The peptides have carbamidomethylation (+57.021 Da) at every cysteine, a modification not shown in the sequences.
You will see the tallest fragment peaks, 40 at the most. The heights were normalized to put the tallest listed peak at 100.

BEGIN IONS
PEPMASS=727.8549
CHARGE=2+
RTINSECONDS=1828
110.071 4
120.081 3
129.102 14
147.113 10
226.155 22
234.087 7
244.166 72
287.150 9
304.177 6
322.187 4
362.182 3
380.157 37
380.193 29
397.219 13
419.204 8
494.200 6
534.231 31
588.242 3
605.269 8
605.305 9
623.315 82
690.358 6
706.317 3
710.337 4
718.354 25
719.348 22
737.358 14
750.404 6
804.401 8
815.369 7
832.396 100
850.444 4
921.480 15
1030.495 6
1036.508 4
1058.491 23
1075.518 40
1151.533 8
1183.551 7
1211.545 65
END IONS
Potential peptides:
- FRDDALNPEH[+15.9949]PK (highly likely, 90%)
Modified residues: oxidation on H10 | Calculated mass: 1453.6950 Da | Precursor error: +0.2 ppm | Bond coverage: 9 of 11 | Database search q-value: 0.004 | Source protein: Pyruvate-ferredoxin/flavodoxin oxidoreductase (por, A0AA86AQI5) | Residues: 203-214
Peak annotations: 110.071 [imm(H)] | 120.081 [imm(F)] | 129.102 [y1-18] | 147.113 [y1] | 226.155 [y2-18] | 244.166 [y2] | 287.150 [b2-17] | 304.177 [b2] | 380.157 [internal PEH[+15.9949]] | 380.193 [y3-17] | 397.219 [y3] | 419.204 [b3] | 494.200 [internal NPEH[+15.9949]] | 534.231 [b4] | 588.242 [b5-17] | 605.269 [b5] | 605.305 [y5-18] | 623.315 [y5] | 690.358 [a6] | 718.354 [b6] | 719.348 [parent-17^2] | 737.358 [y6] | 804.401 [a7] | 815.369 [b7-17] | 832.396 [b7] | 850.444 [y7] | 921.480 [y8] | 1030.495 [a9] | 1036.508 [y9] | 1058.491 [b9] | 1151.533 [y10] | 1183.551 [a10] | 1211.545 [b10]

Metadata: Species in the dataset: Sulfurospirillum multivorans and Sulfurospirillum cavolei NBRC 109482. The sample: material: cells; extract: crude extract, short SDS gel cleanup. The sample was digested using trypsin. How were the spectra acquired? On Orbitrap Fusion, using HCD.